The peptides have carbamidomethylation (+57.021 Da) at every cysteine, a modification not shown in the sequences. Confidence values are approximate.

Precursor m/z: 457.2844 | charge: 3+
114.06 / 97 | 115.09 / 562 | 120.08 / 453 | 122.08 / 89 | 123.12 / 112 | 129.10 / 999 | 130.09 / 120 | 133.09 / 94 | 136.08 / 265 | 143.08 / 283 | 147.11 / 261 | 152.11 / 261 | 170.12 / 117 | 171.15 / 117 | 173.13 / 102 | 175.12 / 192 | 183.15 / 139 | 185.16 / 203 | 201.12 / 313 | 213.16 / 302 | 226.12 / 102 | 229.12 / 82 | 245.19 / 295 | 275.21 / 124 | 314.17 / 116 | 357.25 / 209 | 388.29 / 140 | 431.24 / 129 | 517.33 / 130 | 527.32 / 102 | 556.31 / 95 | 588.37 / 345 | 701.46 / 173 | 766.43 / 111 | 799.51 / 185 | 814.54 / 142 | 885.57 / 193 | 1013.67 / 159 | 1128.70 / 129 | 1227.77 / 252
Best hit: (carb)-VVDKALIAEIKK, medium, 65%; or (carb)-VVDKALLAEIKK, very low, 25%
The I/L forms fit the peaks equally well.
Marked peaks for the first candidate: 129.10 -> y1-H2O+, 115.09 -> a1+, 588.37 -> y5+, 143.08 -> b1+, 147.11 -> y1+, 1227.77 -> y11+, 885.57 -> y8+, 701.46 -> y6+, 1013.67 -> y9+, 814.54 -> y7+, 388.29 -> y3+, 517.33 -> y4+, 1128.70 -> y10+, 275.21 -> y2+, 130.09 -> y1-NH3+, 314.17 -> int. IAE, 556.31 -> b5+

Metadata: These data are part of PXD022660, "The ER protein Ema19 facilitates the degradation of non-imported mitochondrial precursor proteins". The study's record names Chlamydomonas reinhardtii and Saccharomyces cerevisiae. For digestion, trypsin was used. The mass spectrometer was Q Exactive HF. Fragment m/z values are singly charged equivalents where a charge could be assigned, and as recorded otherwise.